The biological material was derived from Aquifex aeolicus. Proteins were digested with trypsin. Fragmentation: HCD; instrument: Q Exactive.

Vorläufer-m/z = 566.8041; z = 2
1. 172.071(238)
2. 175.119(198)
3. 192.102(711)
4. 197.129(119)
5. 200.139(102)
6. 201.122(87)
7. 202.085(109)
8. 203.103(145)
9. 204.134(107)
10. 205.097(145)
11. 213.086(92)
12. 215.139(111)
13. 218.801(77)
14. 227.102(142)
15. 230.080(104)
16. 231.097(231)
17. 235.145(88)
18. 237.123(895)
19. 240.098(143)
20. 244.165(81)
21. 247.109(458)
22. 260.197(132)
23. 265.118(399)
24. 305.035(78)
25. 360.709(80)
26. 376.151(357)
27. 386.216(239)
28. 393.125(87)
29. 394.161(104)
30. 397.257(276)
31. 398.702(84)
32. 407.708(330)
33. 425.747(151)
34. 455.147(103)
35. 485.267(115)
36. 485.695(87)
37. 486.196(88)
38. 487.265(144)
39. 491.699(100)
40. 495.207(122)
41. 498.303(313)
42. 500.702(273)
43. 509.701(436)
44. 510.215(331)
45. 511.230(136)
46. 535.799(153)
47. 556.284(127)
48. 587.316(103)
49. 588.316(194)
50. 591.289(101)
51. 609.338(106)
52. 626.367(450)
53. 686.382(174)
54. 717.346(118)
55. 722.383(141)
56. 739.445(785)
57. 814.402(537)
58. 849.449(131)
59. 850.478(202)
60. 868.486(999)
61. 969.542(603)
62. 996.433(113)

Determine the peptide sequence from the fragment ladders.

The precursor ion at m/z 566.8041 carries charge 2+, so its neutral mass is 1131.594 Da.

y series, C-terminal end first, starting from the mass of water plus a proton (19.018):
y2 260.197: +241.179 = possibly K + L/I
y3 397.257: +137.060 = H
y4 498.303: +101.046 = T
y5 626.367: +128.064 = Q
y6 739.445: +113.078 = L/I
y7 868.486: +129.041 = E
y8 969.542: +101.056 = T
Subtract the last y ion from the whole peptide (MH+): 163.06 = Y

b ions, from the N-terminus, starting at a proton (1.007):
b2 265.118: +264.111 = possibly T + Y
b3 394.161: +129.043 = E

Putting the steps together: YTELQTH[241.179 Da]. This is not a full sequence. Leu and Ile weigh the same, so both are written L.

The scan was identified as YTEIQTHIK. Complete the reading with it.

IK accounts for the 241.179 gap (calc. 241.179).
The peptide's calculated mass is 1131.592 Da.

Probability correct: 99%
Annotated peaks: 868.486 [y7], 237.123 [a2], 739.445 [y6], 969.542 [y8], 247.109 [b2-H2O], 626.367 [y5], 265.118 [b2], 376.151 [b3-H2O], 498.303 [y4], 397.257 [y3], 231.097 [int. TE], 850.478 [y7-H2O], 425.747 [y7-H2O²⁺], 203.103 [int. TE-CO], 260.197 [y2], 485.267 [y8²⁺], 609.338 [y5-NH3], 394.161 [b3], 213.086 [int. TE-H2O]